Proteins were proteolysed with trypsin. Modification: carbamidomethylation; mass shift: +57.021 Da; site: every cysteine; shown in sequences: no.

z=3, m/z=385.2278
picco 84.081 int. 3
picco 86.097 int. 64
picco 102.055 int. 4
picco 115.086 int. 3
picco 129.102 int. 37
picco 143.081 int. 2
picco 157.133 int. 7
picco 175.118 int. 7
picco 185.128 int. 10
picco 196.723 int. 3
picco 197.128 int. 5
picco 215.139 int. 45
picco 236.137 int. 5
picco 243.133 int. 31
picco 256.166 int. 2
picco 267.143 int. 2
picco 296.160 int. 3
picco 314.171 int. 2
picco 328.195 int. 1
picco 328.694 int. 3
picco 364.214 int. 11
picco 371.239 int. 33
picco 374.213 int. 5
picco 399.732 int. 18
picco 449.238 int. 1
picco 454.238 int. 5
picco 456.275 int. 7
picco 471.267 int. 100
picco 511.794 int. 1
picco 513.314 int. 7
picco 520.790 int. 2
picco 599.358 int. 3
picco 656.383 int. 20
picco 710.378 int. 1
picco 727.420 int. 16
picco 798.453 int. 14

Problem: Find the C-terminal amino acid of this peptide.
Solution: Arginine (R)

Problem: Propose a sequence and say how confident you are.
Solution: LEIAAGKPGAAR [0.99]

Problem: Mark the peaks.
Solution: 175.118: y1 | 374.213: y4 | 471.267: y5 | 236.137: y5²⁺ | 599.358: y6 | 656.383: y7 | 328.694: y7²⁺ | 727.420: y8 | 364.214: y8²⁺ | 798.453: y9 | 399.732: y9²⁺ | 456.275: y10²⁺ | 520.790: y11²⁺ | 243.133: b2 | 454.238: y5-NH3 | 511.794: y11-H2O²⁺ | 215.139: a2 | 115.086: internal AA-CO | 143.081: internal AA | 157.133: internal IA-CO | 185.128: internal IA | 256.166: internal IAA | 296.160: internal EIA-H2O | 314.171: internal EIA | 328.195: internal AAGK | 84.081: imm(K-NH3) | 86.097: imm(L/I) | 102.055: imm(E)

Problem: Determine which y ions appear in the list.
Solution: y1, y4, y5, y6, y7, y8, y9, y10 and y11.

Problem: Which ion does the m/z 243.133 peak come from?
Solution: It is b2 at m/z 243.133: the first 2 residues (LE), charge 1+.

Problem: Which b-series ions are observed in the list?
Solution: b2.